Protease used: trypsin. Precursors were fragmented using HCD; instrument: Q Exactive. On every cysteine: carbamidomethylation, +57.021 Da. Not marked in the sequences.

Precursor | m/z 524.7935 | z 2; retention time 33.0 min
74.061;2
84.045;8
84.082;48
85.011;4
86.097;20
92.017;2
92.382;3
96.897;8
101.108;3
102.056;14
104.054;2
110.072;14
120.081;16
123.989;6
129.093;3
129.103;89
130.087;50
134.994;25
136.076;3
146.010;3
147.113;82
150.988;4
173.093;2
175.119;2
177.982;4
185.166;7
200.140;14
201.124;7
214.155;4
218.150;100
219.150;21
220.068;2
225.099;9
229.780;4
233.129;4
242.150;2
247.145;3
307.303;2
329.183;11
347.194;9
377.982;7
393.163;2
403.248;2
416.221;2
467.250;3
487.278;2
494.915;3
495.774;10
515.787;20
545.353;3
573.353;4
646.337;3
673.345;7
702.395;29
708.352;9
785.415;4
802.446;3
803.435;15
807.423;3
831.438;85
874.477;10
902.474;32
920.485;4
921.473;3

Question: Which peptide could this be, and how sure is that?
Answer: FVRAVEEAK, very strong

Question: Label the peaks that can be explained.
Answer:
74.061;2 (?)
84.045;8 (imm E-H2O)
84.082;48 (imm K-NH3)
85.011;4 (?)
86.097;20 (?)
92.017;2 (?)
92.382;3 (?)
96.897;8 (?)
101.108;3 (imm K)
102.056;14 (imm E)
104.054;2 (?)
110.072;14 (?)
120.081;16 (imm F)
123.989;6 (?)
129.093;3 (?)
129.103;89 (y1-H2O)
130.087;50 (y1-NH3)
134.994;25 (?)
136.076;3 (?)
146.010;3 (?)
147.113;82 (y1)
150.988;4 (?)
173.093;2 (?)
175.119;2 (?)
177.982;4 (?)
185.166;7 (?)
200.140;14 (y2-H2O)
201.124;7 (y2-NH3)
214.155;4 (?)
218.150;100 (y2)
219.150;21 (a2)
220.068;2 (?)
225.099;9 (?)
229.780;4 (?)
233.129;4 (?)
242.150;2 (?)
247.145;3 (b2)
307.303;2 (?)
329.183;11 (y3-H2O)
347.194;9 (y3)
377.982;7 (?)
393.163;2 (?)
403.248;2 (b3)
416.221;2 (b7²⁺)
467.250;3 (?)
487.278;2 (?)
494.915;3 (?)
495.774;10 (?)
515.787;20 (parent-H2O²⁺)
545.353;3 (a5)
573.353;4 (b5)
646.337;3 (y6)
673.345;7 (?)
702.395;29 (b6)
708.352;9 (?)
785.415;4 (y7-NH3)
802.446;3 (y7)
803.435;15 (?)
807.423;3 (?)
831.438;85 (b7)
874.477;10 (a8)
902.474;32 (b8)
920.485;4 (?)
921.473;3 (?)

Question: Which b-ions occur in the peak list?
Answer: b2, b3, b5, b6, b7 and b8.

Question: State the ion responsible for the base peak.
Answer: Identity of m/z 218.150: y2 - the last 2 residues (AK), charge 1+.